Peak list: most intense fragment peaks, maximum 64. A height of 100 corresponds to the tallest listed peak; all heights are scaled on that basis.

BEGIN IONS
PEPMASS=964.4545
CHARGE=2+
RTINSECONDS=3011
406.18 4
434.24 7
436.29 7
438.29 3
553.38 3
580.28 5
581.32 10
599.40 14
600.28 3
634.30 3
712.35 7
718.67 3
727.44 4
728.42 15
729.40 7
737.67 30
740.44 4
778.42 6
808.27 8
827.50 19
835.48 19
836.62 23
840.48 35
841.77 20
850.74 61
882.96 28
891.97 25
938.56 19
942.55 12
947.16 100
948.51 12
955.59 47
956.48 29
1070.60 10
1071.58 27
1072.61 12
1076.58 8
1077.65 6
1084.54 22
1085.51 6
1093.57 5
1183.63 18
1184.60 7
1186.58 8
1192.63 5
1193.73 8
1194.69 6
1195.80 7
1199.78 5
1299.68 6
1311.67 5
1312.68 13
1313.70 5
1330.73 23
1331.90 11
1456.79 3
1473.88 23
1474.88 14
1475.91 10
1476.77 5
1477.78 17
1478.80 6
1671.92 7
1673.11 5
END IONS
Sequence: QKGHFFVEDQIYC(+57.02)EK, 99%
Mass error: +0.5 ppm; Intensity explained: 40%; Cleavages seen: 10 of 14; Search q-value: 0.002; Precursor neutral mass: 1926.894 Da; Order taken from the database: Q1-K2, E8-D9, C13-K15
Peak annotations: 434.24: b4-NH3+; 436.29: y3+; 580.28: b5-H2O+; 581.32: y4-H2O+ or b5-NH3+; 599.40: y4+; 600.28: y4+ isotope; 712.35: y5+; 727.44: b6-H2O+; 728.42: b6-NH3+; 729.40: b6-NH3+ isotope; 808.27: y12++; 836.62: y13++; 840.48: y6+; 938.56: y7-NH3+; 1070.60: b9-H2O+; 1071.58: b9-NH3+; 1072.61: b9-NH3+ isotope; 1084.54: y8+; 1085.51: y8+ isotope; 1183.63: y9+; 1184.60: y9+ isotope; 1199.78: b10-NH3+; 1311.67: b11-H2O+; 1312.68: b11-NH3+ or y10-H2O+; 1330.73: y10+; 1331.90: y10+ isotope; 1477.78: y11+; 1478.80: y11+ isotope; 1671.92: y13+; 1673.11: y13+ isotope

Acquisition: Proteins were digested with trypsin. The fragment scans are low resolution (about ±0.5 m/z).